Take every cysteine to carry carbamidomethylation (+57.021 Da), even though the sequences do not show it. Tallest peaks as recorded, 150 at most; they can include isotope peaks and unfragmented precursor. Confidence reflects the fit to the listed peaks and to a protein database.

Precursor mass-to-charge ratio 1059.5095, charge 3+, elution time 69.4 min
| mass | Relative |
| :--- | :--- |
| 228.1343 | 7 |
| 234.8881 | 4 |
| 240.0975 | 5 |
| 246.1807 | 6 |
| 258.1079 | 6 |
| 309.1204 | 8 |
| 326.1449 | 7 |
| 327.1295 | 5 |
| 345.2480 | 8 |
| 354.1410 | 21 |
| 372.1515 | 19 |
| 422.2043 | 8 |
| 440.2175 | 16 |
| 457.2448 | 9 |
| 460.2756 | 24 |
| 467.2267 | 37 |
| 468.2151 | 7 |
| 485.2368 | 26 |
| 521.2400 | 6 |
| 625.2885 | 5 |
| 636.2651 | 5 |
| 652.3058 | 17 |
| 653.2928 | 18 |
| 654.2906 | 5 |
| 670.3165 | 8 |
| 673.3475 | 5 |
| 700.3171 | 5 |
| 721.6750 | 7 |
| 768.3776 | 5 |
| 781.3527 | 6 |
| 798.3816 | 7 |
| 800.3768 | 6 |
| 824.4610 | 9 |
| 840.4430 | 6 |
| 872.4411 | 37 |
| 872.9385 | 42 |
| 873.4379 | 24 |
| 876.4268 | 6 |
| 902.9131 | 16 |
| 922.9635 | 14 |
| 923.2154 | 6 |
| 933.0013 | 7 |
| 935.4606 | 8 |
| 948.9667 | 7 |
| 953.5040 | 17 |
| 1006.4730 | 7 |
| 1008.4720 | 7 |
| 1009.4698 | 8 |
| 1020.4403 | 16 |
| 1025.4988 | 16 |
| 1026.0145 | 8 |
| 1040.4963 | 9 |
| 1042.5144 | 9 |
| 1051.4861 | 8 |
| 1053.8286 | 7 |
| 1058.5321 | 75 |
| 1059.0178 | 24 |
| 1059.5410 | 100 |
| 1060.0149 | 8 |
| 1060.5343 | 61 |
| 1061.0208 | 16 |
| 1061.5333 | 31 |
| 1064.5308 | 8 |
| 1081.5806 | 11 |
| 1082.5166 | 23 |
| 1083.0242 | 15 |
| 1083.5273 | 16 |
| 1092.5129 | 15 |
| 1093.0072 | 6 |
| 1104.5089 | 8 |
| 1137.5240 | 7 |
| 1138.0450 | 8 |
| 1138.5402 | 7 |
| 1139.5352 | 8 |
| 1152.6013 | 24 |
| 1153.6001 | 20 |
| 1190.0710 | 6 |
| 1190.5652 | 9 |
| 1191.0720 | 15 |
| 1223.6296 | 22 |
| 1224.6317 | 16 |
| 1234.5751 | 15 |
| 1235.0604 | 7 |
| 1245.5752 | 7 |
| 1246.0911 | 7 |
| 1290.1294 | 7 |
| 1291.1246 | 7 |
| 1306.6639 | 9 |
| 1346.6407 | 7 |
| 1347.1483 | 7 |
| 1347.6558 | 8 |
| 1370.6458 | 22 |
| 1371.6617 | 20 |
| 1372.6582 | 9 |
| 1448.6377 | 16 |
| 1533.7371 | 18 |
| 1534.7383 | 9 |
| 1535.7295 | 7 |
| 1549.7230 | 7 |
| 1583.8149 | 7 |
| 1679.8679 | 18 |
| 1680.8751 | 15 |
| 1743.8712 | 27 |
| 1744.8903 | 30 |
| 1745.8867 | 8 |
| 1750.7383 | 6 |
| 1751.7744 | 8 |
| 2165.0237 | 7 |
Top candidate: EGANINAQSQN(deam)GFTPLYM(ox)AAQENHIDVVK [60%]
Precursor neutral mass: 3175.507 Da
Peak assignments:
internal-NI 228.1343
b_3-H2O 240.0975
y_2 246.1807
b_3 258.1079
y_3 345.2480
b_4-H2O 354.1410
b_4 372.1515
y_4 460.2756
b_5-H2O 467.2267
b_5-NH3 468.2151
b_5 485.2368
internal-PLYM(ox) 521.2400
b_7-H2O 652.3058
b_7-NH3 653.2928
b_7-NH3 isotope 654.2906
b_7 670.3165
b_8-NH3 781.3527
b_8 798.3816
y_7 824.4610
y_15-CH4SO++ 840.4430
y_15++ 872.4411
y_15++ isotope 872.9385
y_15++ 2nd isotope 873.4379
y_16++ 922.9635
y_8 953.5040
precursor-NH3+++ 1053.8286
y_9-NH3 1064.5308
y_19++ 1082.5166
y_19++ isotope 1083.0242
y_19++ 2nd isotope 1083.5273
y_20-NH3++ 1138.0450
y_20-NH3++ isotope 1138.5402
y_10 1152.6013
y_10 isotope 1153.6001
y_21++ 1190.0710
y_21++ isotope 1190.5652
y_21++ 2nd isotope 1191.0720
y_11 1223.6296
y_11 isotope 1224.6317
y_22-NH3++ 1245.5752
y_24++ 1346.6407
y_24++ isotope 1347.1483
y_24++ 2nd isotope 1347.6558
y_13 1533.7371
y_13 isotope 1534.7383
y_13 2nd isotope 1535.7295
y_15-CH4SO 1679.8679
y_15-CH4SO isotope 1680.8751
y_15 1743.8712

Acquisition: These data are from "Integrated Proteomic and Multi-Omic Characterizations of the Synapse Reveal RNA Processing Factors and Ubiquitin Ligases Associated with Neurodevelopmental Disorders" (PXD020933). Species in the dataset: Homo sapiens and Mus musculus. PSD fractionation (sucrose/Triton/deoxycholate) or antibody immunoprecipitation from cortex lysate; SDS-PAGE, gel slices trypsin-digested, peptides extracted, stage-tip desalting; nanoLC (EASY-nLC1200) on Q Exactive Plus Orbitrap. Sample conditions: strain: hiPSC-derived induced neurons; material: induced neurons; time: 3 weeks; extract: postsynaptic density fraction. Protein cleavage by trypsin. The fragments were produced by HCD.